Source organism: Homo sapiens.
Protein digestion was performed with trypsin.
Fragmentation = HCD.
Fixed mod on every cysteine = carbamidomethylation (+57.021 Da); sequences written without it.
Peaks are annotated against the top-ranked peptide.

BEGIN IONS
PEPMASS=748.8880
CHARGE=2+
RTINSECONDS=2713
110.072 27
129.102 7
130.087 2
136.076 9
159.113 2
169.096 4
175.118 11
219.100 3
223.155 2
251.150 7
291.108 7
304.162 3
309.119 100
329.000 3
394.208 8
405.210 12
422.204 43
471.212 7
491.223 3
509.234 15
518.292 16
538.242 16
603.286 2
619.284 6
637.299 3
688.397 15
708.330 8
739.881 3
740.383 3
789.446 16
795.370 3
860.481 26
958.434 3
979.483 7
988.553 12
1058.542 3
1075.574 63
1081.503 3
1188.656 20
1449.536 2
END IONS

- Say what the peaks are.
  y1 +R: 175.118
y2 +E: 304.162
y3 +T: 405.210
y4 +L: 518.292
y6 +GI: 688.397
y7 +T: 789.446
y8 +A: 860.481
y10 +SQ: 1075.574
y11 +L: 1188.656
b2 +[Acetyl]-EH: 309.119
b3 +L: 422.204
b4 +S: 509.234
b5 +Q: 637.299
b6 +A: 708.330
b9 +TGI: 979.483
y10-NH3: 1058.542
b2-H2O: 291.108
b4-H2O: 491.223
b5-H2O: 619.284
a3: 394.208
prec-H2O++: 739.881
prec-NH3++: 740.383
internal HL-CO: 223.155
internal HL: 251.150
imm(H): 110.072

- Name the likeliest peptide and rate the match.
  [Acetyl]-EHLSQATGILTER
Match probability: 0.99

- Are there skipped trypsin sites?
  None.

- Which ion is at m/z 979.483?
  The signal at m/z 979.483 corresponds to b9, namely the first 9 residues (EHLSQATGI), charge 1+.

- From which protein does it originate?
  Lysozyme g-like protein 2 (LYG2, Q86SG7), residues 143 to 155.